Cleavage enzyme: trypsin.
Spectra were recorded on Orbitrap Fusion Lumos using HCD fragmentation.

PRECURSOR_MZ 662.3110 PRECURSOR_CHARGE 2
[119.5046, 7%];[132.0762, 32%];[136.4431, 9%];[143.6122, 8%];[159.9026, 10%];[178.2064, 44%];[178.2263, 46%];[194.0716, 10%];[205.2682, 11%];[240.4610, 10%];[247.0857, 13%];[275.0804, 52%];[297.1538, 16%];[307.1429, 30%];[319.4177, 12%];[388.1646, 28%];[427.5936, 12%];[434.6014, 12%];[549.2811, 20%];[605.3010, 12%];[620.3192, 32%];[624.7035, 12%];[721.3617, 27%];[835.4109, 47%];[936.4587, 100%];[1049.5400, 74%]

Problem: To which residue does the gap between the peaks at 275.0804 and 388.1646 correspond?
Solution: For a gap of 113.0842, the match is leucine or isoleucine (L/I), with residue mass 113.0841.

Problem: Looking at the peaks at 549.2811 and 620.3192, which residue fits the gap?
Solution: Measured gap 71.0381 versus residue mass 71.0371: a match to alanine (A).

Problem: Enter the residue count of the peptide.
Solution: 10 amino acid residues.

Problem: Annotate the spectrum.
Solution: 247.09 a2, 275.08 b2, 307.14 y2, 388.16 b3, 549.28 y3, 620.32 y4, 721.36 y5, 835.41 y6, 936.46 y7, 1049.54 y8

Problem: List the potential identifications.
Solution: NC(cam)LTNTAK(gg)C(cam)K
ID confidence: confident, 98%

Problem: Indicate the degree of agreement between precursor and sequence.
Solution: The m/z should be 662.3108 in theory, so the error is +0.3 ppm.

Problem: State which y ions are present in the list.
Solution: y2, y3, y4, y5, y6, y7 and y8.

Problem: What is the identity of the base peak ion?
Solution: Peak at m/z 936.4587, assigned y7: the last 7 residues (TNTAKCK), charge 1+.

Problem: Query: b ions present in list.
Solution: b2 and b3.